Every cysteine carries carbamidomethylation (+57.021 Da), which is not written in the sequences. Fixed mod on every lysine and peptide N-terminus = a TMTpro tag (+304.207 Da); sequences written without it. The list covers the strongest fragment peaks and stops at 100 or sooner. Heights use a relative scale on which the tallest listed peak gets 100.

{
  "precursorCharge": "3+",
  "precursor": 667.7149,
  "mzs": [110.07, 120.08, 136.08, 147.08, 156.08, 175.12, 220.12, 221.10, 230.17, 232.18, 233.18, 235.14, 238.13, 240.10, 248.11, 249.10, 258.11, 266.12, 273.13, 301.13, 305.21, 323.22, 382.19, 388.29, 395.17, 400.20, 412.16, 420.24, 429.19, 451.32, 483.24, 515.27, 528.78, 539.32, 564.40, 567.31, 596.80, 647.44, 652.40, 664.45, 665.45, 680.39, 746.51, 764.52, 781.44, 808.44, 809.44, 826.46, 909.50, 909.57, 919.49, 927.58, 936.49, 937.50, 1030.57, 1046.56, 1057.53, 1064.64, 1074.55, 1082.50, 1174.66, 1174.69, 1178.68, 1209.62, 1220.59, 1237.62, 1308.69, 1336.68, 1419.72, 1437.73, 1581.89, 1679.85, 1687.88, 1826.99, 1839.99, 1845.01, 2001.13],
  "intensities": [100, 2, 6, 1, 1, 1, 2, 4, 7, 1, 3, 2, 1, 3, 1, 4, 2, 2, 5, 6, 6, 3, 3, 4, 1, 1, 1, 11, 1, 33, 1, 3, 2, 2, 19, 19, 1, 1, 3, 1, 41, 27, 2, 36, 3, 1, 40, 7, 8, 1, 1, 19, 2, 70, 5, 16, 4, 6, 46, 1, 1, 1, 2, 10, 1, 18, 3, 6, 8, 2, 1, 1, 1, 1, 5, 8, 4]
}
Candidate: DFIEQHYVTLK
Assignment confidence: almost certain, 99%
Monoisotopic mass: 2000.1228 Da
Error: +0.0 ppm
Cleavages seen: 10 of 10
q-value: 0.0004
Protein: NADH dehydrogenase [ubiquinone] 1 alpha subcomplex subunit 2 (NDUFA2, A0A9F5J3Q8)
Protein positions: 38-48
Organism: Python bivittatus
Neutral mass: 2000.123 Da
Labelled peaks: 451.32 is y1; 564.40 is y2; 665.45 is y3; 764.52 is y4; 927.58 is y5; 1064.64 is y6; 1581.89 is y10; 420.24 is b1; 567.31 is b2; 680.39 is b3; 809.44 is b4; 937.50 is b5; 1074.55 is b6; 1237.62 is b7; 1336.68 is b8; 1437.73 is b9; 647.44 is y3-H2O; 746.51 is y4-H2O; 909.57 is y5-H2O; 1174.69 is y7-H2O; 919.49 is b5-H2O; 1057.53 is b6-NH3; 528.78 is b6-H2O++; 1220.59 is b7-NH3; 1419.72 is b9-H2O; 539.32 is a2; 652.40 is a3; 781.44 is a4; 909.50 is a5; 1046.56 is a6; 1209.62 is a7; 1308.69 is a8; 2001.13 is p; 238.13 is QH-CO internal; 240.10 is EQ-H2O internal; 258.11 is EQ internal; 266.12 is QH internal; 273.13 is HY-CO internal; 301.13 is HY internal; 395.17 is EQH internal; 400.20 is HYV internal; 429.19 is QHY internal; 110.07 is imm(H); 120.08 is imm(F); 136.08 is imm(Y); 305.21 is cleaved tag

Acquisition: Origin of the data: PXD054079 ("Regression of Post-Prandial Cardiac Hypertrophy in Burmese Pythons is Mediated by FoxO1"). The sample analysed here came from Python bivittatus. The study asks how post-prandial cardiac hypertrophy in Burmese pythons regresses during fasting after a meal. Python ventricular tissue from several feeding timepoints (2 pythons per timepoint, 2 preparations per ventricle) was profiled by TMT-based proteomics alongside transcriptomics, and FoxO1 function was tested in cultured cardiomyocytes treated with post-fed python plasma. Experimental condition: material: heart ventricle tissue; mixed: pooled feeding timepoints (TMT multiplex). The proteins were cleaved with trypsin. Analysis was carried out on Q Exactive HF-X. Fragment m/z values are singly charged equivalents where a charge could be assigned, and as recorded otherwise.